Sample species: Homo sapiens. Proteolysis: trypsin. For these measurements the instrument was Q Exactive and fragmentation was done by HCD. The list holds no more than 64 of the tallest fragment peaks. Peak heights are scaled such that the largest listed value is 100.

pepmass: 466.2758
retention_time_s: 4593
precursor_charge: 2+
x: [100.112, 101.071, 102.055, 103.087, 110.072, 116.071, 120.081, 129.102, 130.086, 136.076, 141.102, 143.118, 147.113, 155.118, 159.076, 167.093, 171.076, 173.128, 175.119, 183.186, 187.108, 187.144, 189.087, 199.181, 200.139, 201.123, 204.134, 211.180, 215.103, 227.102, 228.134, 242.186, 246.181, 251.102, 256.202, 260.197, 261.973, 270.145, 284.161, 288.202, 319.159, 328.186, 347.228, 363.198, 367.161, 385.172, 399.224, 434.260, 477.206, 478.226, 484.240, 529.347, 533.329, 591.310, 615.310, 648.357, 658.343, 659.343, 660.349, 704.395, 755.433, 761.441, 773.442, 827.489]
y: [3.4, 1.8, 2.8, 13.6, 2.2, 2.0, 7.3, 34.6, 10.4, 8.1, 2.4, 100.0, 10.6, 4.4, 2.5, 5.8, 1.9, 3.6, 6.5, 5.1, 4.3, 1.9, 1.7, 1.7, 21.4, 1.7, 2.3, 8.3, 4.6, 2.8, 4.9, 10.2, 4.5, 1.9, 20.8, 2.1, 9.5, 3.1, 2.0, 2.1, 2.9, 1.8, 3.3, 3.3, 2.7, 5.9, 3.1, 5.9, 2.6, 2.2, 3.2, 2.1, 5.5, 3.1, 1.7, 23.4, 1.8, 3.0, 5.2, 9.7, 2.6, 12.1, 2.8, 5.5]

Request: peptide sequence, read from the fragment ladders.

With m/z 466.2758 and charge 2+, the precursor has a neutral mass of 930.537 Da.

From the C-terminus, the y series, with water plus one proton (19.018) as its origin:
y1 147.113: +128.095 = K
y2 246.181: +99.068 = V
y3 347.228: +101.047 = T
y4 434.260: +87.032 = S
y5 533.329: +99.069 = V
y6 648.357: +115.028 = D
y7 761.441: +113.084 = L/I
Subtracting the last y ion from MH+: 170.10 = L/I with the terminal +57.02

Spectrum assigned to (+57.02)-IIDVSTVK (calc. 930.539 Da). Caveat: nothing in these steps tells L from I.

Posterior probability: 90%
Marked peaks: 129.102 y1-H2O; 130.086 y1-NH3; 143.118 a1; 147.113 y1; 171.076 ST-H2O internal; 173.128 TV-CO internal; 187.108 VS internal; 189.087 ST internal; 201.123 TV internal; 215.103 DV internal; 246.181 y2; 256.202 a2; 328.186 IDV internal; 347.228 y3; 399.224 b3; 434.260 y4; 533.329 y5; 648.357 y6; 761.441 y7